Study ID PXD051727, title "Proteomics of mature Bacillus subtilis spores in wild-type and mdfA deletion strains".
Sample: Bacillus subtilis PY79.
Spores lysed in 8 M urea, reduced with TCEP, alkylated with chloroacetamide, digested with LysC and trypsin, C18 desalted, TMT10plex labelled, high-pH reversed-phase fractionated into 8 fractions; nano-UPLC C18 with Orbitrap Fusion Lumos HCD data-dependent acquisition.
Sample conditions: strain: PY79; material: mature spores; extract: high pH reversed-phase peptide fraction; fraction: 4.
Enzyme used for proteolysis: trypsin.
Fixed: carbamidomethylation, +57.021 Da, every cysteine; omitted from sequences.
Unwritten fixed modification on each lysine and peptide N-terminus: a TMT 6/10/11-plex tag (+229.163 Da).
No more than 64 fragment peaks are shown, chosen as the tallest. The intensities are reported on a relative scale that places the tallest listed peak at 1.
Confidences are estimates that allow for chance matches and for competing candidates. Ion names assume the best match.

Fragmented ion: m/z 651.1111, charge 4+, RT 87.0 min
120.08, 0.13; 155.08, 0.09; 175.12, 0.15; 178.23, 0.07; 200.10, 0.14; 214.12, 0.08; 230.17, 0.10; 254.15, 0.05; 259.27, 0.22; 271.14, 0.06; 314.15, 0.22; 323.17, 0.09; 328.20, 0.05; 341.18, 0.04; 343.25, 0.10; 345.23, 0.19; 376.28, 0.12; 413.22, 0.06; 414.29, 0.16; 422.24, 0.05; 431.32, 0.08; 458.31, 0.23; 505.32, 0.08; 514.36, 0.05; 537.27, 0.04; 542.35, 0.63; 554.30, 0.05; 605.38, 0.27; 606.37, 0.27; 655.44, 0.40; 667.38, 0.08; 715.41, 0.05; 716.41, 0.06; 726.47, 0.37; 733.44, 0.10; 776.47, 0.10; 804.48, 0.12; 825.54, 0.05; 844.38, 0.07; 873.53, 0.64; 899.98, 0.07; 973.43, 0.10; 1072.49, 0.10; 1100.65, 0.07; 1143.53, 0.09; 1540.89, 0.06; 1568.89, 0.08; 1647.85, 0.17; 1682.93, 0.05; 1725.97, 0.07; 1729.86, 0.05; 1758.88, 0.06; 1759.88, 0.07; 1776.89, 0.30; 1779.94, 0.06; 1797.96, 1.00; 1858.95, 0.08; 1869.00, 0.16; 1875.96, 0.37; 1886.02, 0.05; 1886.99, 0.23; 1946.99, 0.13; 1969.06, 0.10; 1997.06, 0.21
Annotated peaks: 120.08 = F immonium | 175.12 = y1 | 200.10 = AQ internal | 230.17 = intact tag | 328.20 = y3-NH3 | 343.25 = b1 | 345.23 = y3 | 414.29 = b2 | 458.31 = y4 | 514.36 = a3 | 542.35 = b3 | 605.38 = y5 | 655.44 = b4 | 716.41 = y6-NH3 | 726.47 = b5 | 733.44 = y6 | 804.48 = y7 | 825.54 = b6 | 1540.89 = a12 | 1568.89 = b12 | 1647.85 = y15 | 1682.93 = b14 | 1758.88 = y16-H2O | 1759.88 = y16-NH3 | 1776.89 = y16 | 1779.94 = b15-H2O | 1797.96 = b15 | 1858.95 = y17-NH3 | 1869.00 = b16 | 1875.96 = y17 | 1946.99 = y18 | 1969.06 = a17 | 1997.06 = b17
Peptide: LAQLAVESIREEGGDAQFIAVR
P(correct): 99%
Formula: C111[13C]4H190N31[15N]O36; Theoretical neutral mass: 2600.4125 Da; Share of listed intensity explained: 64%; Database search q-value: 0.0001; Neutral mass: 2600.415 Da